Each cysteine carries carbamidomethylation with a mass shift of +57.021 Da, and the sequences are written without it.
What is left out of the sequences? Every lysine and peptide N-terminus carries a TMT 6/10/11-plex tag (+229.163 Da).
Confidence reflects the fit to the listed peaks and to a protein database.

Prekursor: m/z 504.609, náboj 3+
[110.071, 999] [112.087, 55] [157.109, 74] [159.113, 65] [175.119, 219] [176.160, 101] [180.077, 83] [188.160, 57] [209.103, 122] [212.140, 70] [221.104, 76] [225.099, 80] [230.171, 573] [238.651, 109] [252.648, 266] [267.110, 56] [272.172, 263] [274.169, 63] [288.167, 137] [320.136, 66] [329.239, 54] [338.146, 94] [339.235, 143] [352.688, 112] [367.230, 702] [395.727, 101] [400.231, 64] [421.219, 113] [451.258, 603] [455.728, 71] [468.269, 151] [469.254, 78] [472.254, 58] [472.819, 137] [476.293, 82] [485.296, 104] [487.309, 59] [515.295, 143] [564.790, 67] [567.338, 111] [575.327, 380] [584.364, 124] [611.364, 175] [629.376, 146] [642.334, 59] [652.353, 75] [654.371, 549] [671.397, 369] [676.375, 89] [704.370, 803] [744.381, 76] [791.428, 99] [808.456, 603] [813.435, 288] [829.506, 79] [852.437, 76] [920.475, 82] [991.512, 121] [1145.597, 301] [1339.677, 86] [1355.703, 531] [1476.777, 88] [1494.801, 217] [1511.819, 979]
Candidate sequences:
- HHAEHSVGRPR	secure, 99%
PTMs: only the fixed ones; Molecular formula: C61[13C]4H103N24[15N]O17; Monoisotopic mass: 1510.8068 Da; Matched intensity: 72%; Source protein: Fibronectin (Fn1, P11276); Position in protein: 1482-1492; Taxon: Mus musculus; Observed mass: 1510.805 Da
Peak annotations: 110.071 is immonium H, 112.087 is immonium R-NH3, 157.109 is y1-H2O, 175.119 is y1, 209.103 is internal-HA, 225.099 is internal-HS, 230.171 is tag ion, 252.648 is b2 2+, 267.110 is internal-EH, 272.172 is y2, 288.167 is b3 2+, 320.136 is internal-HAE-H2O, 338.146 is internal-HAE, 339.235 is a1, 352.688 is b4 2+, 367.230 is b1, 395.727 is y7-H2O 2+, 400.231 is internal-SVGR, 421.219 is b5 2+, 455.728 is b6-H2O 2+, 468.269 is y4-NH3, 469.254 is y8 2+, 476.293 is a2, 485.296 is y4, 564.790 is y10-NH3 2+, 567.338 is y5-NH3, 575.327 is b3, 584.364 is y5, 654.371 is y6-NH3, 671.397 is y6, 676.375 is a4, 704.370 is b4, 791.428 is y7-NH3, 808.456 is y7, 920.475 is y8-NH3, 991.512 is y9-NH3, 1145.597 is y10, 1511.819 is parent

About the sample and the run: The sample was sourced from Mus musculus. Recorded for this sample: strain: C57BL/6J background; material: liver; tmt channels: wild type and ob/ob mouse livers. The protease used was trypsin. The data come from Orbitrap Fusion Lumos. Fragments with a clear isotope pattern were recalculated as singly charged ions.